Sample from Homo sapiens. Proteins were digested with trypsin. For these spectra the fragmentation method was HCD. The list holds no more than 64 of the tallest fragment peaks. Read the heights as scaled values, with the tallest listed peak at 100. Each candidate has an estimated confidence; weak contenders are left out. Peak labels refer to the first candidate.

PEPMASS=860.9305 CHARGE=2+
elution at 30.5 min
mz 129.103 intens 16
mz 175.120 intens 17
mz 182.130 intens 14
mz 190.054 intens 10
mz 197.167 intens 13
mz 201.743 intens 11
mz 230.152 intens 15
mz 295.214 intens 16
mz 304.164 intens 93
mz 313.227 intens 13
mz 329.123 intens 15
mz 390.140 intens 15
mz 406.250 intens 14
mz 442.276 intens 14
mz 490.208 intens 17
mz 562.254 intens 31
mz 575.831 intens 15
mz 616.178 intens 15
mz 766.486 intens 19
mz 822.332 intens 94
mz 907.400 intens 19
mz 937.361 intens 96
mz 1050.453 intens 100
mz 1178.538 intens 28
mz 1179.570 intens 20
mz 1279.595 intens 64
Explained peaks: [(175.120, "y1"), (304.164, "y2"), (562.254, "y4"), (822.332, "y6"), (937.361, "y7"), (1050.453, "y8"), (1178.538, "y9"), (1279.595, "y10"), (313.227, "b3"), (442.276, "b4"), (182.130, "b2-H2O"), (295.214, "b3-H2O"), (766.486, "b7-H2O"), (230.152, "int TK")]
Proposed peptides:
1. KALETKLDMEEEER | 99%
Molecular formula: C71H121N19O28S | Protein's organism: Homo sapiens | Measured neutral mass: 1719.846 Da